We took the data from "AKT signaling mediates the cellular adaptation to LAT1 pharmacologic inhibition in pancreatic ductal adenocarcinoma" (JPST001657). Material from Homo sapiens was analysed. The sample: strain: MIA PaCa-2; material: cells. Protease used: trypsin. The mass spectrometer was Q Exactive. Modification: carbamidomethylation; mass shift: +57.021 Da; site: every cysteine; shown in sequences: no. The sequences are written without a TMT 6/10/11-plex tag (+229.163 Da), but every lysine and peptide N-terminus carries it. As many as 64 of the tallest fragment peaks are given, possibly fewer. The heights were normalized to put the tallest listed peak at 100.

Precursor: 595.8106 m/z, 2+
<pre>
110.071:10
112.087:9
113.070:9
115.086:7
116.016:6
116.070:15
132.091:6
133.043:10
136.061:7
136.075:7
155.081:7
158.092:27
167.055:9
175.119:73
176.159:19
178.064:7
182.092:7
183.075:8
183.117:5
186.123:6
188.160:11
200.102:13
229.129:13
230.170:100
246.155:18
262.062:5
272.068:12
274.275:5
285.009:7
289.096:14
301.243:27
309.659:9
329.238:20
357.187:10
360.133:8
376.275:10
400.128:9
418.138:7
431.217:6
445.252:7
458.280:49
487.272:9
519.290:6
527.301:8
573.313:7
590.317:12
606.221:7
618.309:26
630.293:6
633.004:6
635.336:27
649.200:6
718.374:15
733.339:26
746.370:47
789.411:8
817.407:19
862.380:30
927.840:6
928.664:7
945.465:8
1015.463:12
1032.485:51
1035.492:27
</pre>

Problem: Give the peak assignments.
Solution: 230.170 cleaved tag, 175.119 y1, 458.280 b2, 746.370 b4, 862.380 y7, 301.243 a1, 158.092 y1-17, 618.309 b3, 733.339 y6, 329.238 b1, 817.407 b5, 246.155 y2, 718.374 a4, 289.096 int(CQ), 229.129 y2-17, 200.102 int(QA), 590.317 a3, 133.043 C(cam) immonium, 357.187 y3-17, 112.087 R-17 immonium, 400.128 int(ECQ-18), 945.465 b6, 789.411 a5, 360.133 int(CQA), 418.138 int(ECQ), 445.252 y4, 573.313 y5

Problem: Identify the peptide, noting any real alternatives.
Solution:
1. VECQAQAR (near certain)

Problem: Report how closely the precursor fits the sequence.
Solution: We calculate m/z 595.8111, so the error is -0.8 ppm.

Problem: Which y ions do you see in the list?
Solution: y1, y2, y4, y5, y6 and y7.